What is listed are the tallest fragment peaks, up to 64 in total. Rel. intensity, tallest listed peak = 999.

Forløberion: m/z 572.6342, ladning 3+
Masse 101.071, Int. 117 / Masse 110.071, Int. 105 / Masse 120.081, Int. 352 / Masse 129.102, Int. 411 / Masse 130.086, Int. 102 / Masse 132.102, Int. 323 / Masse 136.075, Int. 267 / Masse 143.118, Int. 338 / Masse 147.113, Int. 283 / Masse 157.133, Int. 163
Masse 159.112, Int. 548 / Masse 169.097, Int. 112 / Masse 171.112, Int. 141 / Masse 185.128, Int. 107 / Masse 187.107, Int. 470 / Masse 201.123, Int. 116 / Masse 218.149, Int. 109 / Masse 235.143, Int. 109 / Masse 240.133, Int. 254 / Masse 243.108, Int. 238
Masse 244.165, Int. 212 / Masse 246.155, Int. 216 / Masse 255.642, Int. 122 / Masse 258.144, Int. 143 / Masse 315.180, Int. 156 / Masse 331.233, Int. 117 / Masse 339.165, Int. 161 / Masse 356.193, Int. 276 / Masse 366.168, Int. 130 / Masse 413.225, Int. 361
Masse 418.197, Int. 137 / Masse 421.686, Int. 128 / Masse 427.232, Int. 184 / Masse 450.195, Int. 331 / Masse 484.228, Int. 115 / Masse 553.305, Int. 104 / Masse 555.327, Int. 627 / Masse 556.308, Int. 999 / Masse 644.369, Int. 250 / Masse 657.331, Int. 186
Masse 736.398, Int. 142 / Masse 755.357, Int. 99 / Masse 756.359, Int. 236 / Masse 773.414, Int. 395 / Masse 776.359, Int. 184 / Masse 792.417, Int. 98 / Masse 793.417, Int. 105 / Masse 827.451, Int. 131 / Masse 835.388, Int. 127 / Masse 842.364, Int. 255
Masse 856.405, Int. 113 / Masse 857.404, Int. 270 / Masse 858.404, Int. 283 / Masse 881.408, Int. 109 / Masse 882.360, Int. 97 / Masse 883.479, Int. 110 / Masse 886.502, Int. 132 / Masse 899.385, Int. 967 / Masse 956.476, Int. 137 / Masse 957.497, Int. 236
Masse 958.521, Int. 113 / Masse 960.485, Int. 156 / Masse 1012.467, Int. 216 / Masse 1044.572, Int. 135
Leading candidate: RAGQPFVAIDC[Carbamidomethyl]GSIPK (0.90)
PTMs: carbamidomethylation on C11
Molecular formula: C75H122N22O22S
Share of listed intensity explained: 17%
Neutral mass: 1714.881 Da
Peaks accounted for:
| m/z | ion |
|---|---|
| 101.07 | immonium Q |
| 120.08 | immonium F |
| 129.10 | y1-H2O |
| 130.09 | y1-NH3 |
| 147.11 | y1 |
| 244.17 | y2 |
| 255.64 | b5++ |
| 413.23 | b4 |
| 776.36 | y7 |
| 827.45 | b8 |
| 960.49 | y9 |
Another precursor seems to contribute: VSALEAAINGAK/2 at m/z 572.32, with b2 187.11, y2 218.15, b3 258.14, y7 644.37, y8 773.41, y9 886.50, y11 1044.57

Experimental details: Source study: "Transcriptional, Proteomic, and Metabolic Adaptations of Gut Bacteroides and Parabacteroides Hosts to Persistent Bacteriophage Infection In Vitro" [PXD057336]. enzyme=trypsin. MS2 spectra: HCD, acquired on Orbitrap Exploris 480.